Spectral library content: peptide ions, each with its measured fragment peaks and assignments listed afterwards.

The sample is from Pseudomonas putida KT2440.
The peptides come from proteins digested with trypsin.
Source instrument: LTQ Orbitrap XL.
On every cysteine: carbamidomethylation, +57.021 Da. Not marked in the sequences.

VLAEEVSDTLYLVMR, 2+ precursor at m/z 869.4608
185.164 ... 42 [a2]
201.086 ... 20 [int AE]
213.159 ... 49 [b2]
259.093 ... 3 [int EE]
284.196 ... 18 [b3]
306.159 ... 10 [y2]
330.129 ... 22 [int AEE]
405.228 ... 11 [y3]
413.239 ... 3 [b4]
429.196 ... 6 [int AEEV]
518.313 ... 6 [y4]
542.279 ... 11 [b5]
681.377 ... 16 [y5]
794.453 ... 2 [y6]
895.500 ... 18 [y7]
1010.527 ... 18 [y8]
1097.565 ... 100 [y9]
1196.628 ... 47 [y10]
1325.671 ... 29 [y11]
1454.729 ... 18 [y12]
1455.711 ... 9
1525.748 ... 32 [y13]
Estimated confidence: 99%

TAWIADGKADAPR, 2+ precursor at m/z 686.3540
110.071 ... 4
129.102 ... 39
159.092 ... 100 [imm(W)]
160.044 ... 4
173.092 ... 8 [b2]
175.118 ... 23 [y1]
210.025 ... 94
272.175 ... 23 [y2]
283.024 ... 16
304.160 ... 9
343.208 ... 36 [y3]
359.171 ... 59 [b3]
450.730 ... 4 [y9 2+]
600.308 ... 41 [y11 2+]
714.389 ... 24 [y7]
829.423 ... 23 [y8]
900.452 ... 87 [y9]
1013.544 ... 37 [y10]
1014.531 ... 8
Estimated confidence: 99%